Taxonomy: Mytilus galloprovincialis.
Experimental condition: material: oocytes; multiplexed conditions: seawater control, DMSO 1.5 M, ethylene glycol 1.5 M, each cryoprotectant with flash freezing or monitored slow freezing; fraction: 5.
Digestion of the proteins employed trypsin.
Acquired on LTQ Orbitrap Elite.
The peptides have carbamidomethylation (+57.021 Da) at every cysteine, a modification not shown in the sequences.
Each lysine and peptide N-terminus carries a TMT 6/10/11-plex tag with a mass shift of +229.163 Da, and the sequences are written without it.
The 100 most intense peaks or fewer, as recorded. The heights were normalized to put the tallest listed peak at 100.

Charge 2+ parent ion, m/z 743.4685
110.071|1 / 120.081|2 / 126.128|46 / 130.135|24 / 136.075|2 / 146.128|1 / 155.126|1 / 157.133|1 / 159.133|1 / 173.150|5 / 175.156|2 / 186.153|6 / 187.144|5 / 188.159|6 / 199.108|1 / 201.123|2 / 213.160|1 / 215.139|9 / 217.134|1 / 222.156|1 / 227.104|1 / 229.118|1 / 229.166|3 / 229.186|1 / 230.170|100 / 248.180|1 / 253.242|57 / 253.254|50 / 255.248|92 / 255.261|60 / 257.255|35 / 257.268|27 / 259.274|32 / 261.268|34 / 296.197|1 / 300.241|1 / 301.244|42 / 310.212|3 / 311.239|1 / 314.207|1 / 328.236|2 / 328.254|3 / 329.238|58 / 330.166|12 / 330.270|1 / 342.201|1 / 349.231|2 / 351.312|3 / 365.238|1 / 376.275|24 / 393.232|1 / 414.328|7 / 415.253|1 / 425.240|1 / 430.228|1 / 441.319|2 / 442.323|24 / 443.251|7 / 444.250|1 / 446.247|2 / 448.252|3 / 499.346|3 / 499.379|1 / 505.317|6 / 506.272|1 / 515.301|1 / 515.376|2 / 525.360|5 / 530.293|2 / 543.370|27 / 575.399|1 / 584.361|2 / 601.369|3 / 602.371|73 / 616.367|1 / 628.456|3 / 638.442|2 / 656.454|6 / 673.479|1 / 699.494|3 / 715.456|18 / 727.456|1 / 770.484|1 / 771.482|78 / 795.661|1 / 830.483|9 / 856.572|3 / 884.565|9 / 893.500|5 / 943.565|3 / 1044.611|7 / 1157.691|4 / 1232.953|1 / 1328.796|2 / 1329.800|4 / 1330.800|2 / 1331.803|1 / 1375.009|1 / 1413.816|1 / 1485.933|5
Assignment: VITIDIPEK 99%
Mods: only the fixed ones; Calculated mass: 1484.9220 Da; Explained intensity: 54%; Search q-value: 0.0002; Source protein: Vitelline envelope sperm lysin receptor C-terminal domain-containing protein (MGAL_10B057435, A0A8B6HQ57); Protein positions: 90-98; Protein's organism: Mytilus galloprovincialis; Observed mass: 1484.922 Da
Assignments:
| m/z | ion |
|---|---|
| 376.275 | y1 |
| 505.317 | y2 |
| 602.371 | y3 |
| 715.456 | y4 |
| 830.483 | y5 |
| 943.565 | y6 |
| 1044.611 | y7 |
| 1157.691 | y8 |
| 329.238 | b1 |
| 442.323 | b2 |
| 543.370 | b3 |
| 656.454 | b4 |
| 771.482 | b5 |
| 884.565 | b6 |
| 584.361 | y3-H2O |
| 525.360 | b3-H2O |
| 638.442 | b4-H2O |
| 301.244 | a1 |
| 414.328 | a2 |
| 515.376 | a3 |
| 628.456 | a4 |
| 856.572 | a6 |
| 1485.933 | precursor |
| 330.166 | TID internal |
| 342.201 | IDI internal |
| 443.251 | ITID internal |
| 230.170 | whole tag |
| 126.128 | reporter ion |
| 130.135 | reporter ion |
| 444.250 | ITID internal M+1 |